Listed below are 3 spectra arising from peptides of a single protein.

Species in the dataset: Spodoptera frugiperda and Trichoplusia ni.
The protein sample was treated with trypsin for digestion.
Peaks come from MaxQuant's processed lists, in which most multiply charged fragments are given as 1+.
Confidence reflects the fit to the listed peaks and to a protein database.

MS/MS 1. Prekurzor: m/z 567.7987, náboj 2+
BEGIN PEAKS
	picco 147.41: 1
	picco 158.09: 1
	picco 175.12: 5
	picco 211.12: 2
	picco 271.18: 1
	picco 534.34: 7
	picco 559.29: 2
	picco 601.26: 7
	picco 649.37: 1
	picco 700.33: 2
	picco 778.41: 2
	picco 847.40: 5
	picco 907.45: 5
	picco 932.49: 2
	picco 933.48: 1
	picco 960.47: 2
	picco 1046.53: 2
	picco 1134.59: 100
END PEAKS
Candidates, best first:
#1 AREEDVFLR	99%
Ions assigned:
y1-NH3	158.09
y1	175.12
b2-NH3	211.12
y2-NH3	271.18
y4	534.34
prec-NH3++	559.29
b5	601.26
y5	649.37
b6	700.33
y6	778.41
b7	847.40
y7	907.45
a8	932.49
b8	960.47
y8-NH3	1046.53
prec	1134.59

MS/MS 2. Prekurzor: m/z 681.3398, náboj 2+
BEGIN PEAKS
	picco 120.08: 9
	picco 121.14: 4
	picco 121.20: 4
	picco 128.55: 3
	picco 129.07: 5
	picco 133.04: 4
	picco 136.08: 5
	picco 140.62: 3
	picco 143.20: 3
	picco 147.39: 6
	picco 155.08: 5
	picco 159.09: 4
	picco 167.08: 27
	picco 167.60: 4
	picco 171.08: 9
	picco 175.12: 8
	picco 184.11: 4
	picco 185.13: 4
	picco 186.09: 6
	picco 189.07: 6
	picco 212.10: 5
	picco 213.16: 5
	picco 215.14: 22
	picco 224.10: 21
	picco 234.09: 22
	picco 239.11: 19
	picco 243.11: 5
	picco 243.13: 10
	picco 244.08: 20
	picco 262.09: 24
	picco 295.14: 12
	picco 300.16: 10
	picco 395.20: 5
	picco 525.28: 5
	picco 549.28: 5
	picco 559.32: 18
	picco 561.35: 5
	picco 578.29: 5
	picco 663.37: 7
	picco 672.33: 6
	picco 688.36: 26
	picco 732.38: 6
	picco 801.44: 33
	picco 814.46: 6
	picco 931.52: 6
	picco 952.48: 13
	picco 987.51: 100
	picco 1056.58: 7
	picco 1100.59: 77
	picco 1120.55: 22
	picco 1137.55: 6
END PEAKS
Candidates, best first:
#1 C[+57.0215]TLGELEAALER	99%
Ions assigned:
a1	133.04
y1	175.12
AL internal	185.13
TL internal	215.14
a2	234.09
EL internal	243.13
b2-H2O	244.08
b2	262.09
LGE internal	300.16
y5	559.32
prec-H2O++	672.33
y6	688.36
y7	801.44
y9	987.51
y10	1100.59

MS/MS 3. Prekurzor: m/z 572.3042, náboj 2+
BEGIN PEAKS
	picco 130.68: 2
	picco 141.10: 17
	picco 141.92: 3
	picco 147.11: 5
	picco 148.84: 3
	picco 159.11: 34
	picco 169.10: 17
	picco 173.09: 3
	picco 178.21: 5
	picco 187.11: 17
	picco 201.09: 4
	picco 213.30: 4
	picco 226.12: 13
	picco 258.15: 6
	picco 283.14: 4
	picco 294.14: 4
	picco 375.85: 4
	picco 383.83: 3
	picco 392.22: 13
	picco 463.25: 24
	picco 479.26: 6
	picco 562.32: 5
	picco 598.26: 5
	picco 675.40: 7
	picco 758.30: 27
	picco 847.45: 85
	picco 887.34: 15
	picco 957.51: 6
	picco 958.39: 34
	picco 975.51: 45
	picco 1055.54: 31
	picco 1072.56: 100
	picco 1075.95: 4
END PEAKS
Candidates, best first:
#1 APQGDLVATGSK	99%
Ions assigned:
a2	141.10
y1	147.11
b2	169.10
AT internal	173.09
PQ internal	226.12
PQG internal	283.14
y4	392.22
y5	463.25
y10-H2O++	479.26
y6	562.32
y7	675.40
y9	847.45
y10-H2O	957.51
y10	975.51
y11-NH3	1055.54
y11	1072.56

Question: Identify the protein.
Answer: Kinesin-like protein KIF21A (LOC113502230, A0A7E5WFQ2, Trichoplusia ni).